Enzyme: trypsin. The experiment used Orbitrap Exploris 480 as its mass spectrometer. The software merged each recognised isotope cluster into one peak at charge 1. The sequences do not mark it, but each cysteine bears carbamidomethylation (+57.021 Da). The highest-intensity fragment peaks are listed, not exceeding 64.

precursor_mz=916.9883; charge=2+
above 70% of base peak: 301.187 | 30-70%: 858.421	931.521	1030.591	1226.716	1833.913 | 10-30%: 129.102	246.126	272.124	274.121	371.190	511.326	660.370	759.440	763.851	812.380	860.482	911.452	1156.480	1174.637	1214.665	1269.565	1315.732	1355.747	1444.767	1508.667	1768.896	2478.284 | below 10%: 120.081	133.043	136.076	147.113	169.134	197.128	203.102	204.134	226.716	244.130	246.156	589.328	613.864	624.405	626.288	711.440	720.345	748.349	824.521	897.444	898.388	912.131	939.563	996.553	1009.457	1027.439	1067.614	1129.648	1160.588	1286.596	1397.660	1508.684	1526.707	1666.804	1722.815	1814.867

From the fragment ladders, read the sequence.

The neutral mass is 1831.962 Da for the 2+ precursor at m/z 916.9883.

Series: y; read from: C-terminus; start: water plus a proton (19.018):
y1 147.113: +128.095 = K
y2 204.134: +57.021 = G
y3 301.187: +97.053 = P
y5 511.326: +210.139 = a gap that may be L/I + P (this step gives no order)
y6 624.405: +113.079 = L/I
y7 711.440: +87.035 = S
y8 824.521: +113.081 = L/I
y9 939.563: +115.042 = D
y10 1067.614: +128.051 = Q
y11 1214.665: +147.051 = F
y12 1315.732: +101.067 = T
y13 1444.767: +129.035 = E
Remainder from the last y ion to MH+: 388.20 = an unassigned stretch

From these steps alone: [388.20]ETFQDLSL[210.139]PGK. I and L are not distinguished.

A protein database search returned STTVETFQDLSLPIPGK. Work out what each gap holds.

STTV weighs 388.196, for the gap of 388.20.
PI weighs 210.137, for the gap of 210.139.
The peptide's calculated mass is 1831.957 Da.

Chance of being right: 0.99
Matched peaks:
  120.081 imm. F
  129.102 y(1)-H2O
  147.113 y(1)
  204.134 y(2)
  272.124 b(3)-H2O
  301.187 y(3)
  371.190 b(4)-H2O
  511.326 y(5)
  624.405 y(6)
  711.440 y(7)
  748.349 b(7)-H2O
  824.521 y(8)
  939.563 y(9)
  1009.457 b(9)
  1067.614 y(10)
  1214.665 y(11)
  1315.732 y(12)
  1444.767 y(13)